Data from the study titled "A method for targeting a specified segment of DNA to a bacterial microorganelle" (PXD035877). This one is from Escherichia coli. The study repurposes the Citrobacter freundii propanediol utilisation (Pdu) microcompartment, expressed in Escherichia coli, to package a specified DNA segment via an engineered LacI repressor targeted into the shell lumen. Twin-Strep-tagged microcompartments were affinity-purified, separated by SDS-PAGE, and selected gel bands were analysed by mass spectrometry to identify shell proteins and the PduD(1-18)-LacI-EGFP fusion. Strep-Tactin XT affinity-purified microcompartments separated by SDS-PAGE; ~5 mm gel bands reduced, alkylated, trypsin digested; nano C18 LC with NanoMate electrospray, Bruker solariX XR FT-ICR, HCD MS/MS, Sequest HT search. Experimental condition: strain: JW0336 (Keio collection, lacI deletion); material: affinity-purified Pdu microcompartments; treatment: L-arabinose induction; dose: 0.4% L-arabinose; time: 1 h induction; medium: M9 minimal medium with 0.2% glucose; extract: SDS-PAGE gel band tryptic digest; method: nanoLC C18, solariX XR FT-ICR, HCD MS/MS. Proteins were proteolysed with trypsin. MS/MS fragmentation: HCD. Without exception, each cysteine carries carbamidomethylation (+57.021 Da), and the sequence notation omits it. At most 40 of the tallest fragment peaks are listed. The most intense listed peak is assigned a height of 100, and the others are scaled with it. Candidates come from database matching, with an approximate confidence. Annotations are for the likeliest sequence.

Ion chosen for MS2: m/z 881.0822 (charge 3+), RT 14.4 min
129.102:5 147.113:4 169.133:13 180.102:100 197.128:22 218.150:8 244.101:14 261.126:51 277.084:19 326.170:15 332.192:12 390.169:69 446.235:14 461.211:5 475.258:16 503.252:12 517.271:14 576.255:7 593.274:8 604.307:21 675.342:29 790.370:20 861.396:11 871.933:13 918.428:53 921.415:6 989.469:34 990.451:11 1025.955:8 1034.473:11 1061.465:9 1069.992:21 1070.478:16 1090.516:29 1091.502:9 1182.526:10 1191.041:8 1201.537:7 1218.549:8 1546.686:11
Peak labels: b3 = 390.17; y10 = 918.43; b2 = 261.13; y11 = 989.47; y12 = 1090.52; y7 = 675.34; b2-CH4SO = 197.13; y6 = 604.31; y21++ = 1069.99; y8 = 790.37; int. M(ox)E = 277.08; a4 = 475.26; b3-CH4SO = 326.17; y5 = 517.27; y4 = 446.24; b4 = 503.25; y3 = 332.19; y9 = 861.40; y20++ = 1034.47; y23++ = 1191.04; y20-NH3++ = 1025.96; y2 = 218.15; y13-NH3 = 1201.54; y1-H2O = 129.10; y1 = 147.11
Potential peptides:
1) LM(ox)EIAQQQHAQ(deam)QQTAGADASANNAK, 0.25
2) LM(ox)EIAQQQHAQQ(deam)QTAGADASANNAK, 0.20
3) LM(ox)EIAQ(deam)QQHAQQQTAGADASANNAK, 0.15
4) LM(ox)EIAQQQ(deam)HAQQQTAGADASANNAK, 0.15
Localization is not certain.
Measured neutral mass: 2640.225 Da